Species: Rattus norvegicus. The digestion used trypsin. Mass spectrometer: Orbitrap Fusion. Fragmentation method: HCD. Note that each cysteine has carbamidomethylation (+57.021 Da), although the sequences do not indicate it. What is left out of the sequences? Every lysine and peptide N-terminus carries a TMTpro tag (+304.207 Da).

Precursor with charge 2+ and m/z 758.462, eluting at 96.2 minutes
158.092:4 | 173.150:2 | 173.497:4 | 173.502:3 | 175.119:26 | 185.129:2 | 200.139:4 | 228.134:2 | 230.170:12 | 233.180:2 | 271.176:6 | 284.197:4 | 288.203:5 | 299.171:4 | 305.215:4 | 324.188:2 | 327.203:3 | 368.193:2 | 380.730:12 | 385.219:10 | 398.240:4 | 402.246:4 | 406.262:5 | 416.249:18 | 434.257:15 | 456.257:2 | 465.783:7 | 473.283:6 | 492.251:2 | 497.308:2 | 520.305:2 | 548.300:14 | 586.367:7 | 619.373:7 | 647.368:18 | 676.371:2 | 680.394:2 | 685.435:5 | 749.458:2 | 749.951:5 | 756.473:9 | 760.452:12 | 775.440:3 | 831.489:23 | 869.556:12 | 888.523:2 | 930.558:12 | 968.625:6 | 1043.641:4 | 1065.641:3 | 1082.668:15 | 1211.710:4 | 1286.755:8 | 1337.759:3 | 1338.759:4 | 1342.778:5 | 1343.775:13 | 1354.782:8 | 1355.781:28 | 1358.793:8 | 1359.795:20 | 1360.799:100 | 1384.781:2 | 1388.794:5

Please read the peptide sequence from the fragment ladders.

The precursor appears at m/z 758.462 with charge 2+; its neutral mass is 1514.909 Da.

Stepping through the y ions from the C-terminus, beginning from water plus a proton (19.018):
y1 175.119: +156.101 = R
y2 288.203: +113.084 = L/I
y3 402.246: +114.043 = N
y4 473.283: +71.037 = A
y5 586.367: +113.084 = L/I
y6 685.435: +99.068 = V
y7 756.473: +71.038 = A
y8 869.556: +113.083 = L/I
y9 968.625: +99.069 = V
y10 1082.668: +114.043 = N
Remainder from the last y ion to MH+: 433.25 = E with the terminal +304.21

In the b series, reading runs from the N-terminus and begins at a proton (1.007):
b1 434.257: +433.250 = E with the terminal +304.21
b2 548.300: +114.043 = N
b3 647.368: +99.068 = V
b4 760.452: +113.084 = L/I
b5 831.489: +71.037 = A
b6 930.558: +99.069 = V
b7 1043.641: +113.083 = L/I

This spectrum was matched to ENVLAVLANIR, which has a computed mass of 1514.911 Da. Telling L from I takes more than these masses.

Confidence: confident, 99%
Interpreted peaks:
- 175.119: y1+
- 831.489: b5+
- 647.368: b3+
- 434.257: b1+
- 1082.668: y10+
- 548.300: b2+
- 930.558: b6+
- 869.556: y8+
- 760.452: b4+
- 385.219: y3-NH3+
- 756.473: y7+
- 619.373: a3+
- 586.367: y5+
- 968.625: y9+
- 473.283: y4+
- 271.176: y2-NH3+
- 406.262: a1+
- 288.203: y2+
- 749.951: precursor-NH3++
- 685.435: y6+
- 305.215: cleaved tag
- 284.197: int(VLA)
- 299.171: int(LAN)
- 398.240: int(NVLA)
- 200.139: int(NI-CO)
- 1043.641: b7+
- 402.246: y3+
- 158.092: y1-NH3+
- 327.203: int(NVL)
- 1065.641: y10-NH3+
- 456.257: y4-NH3+
- 185.129: int(LA)
- 520.305: a2+
- 228.134: int(NI)
- 749.458: precursor-H2O++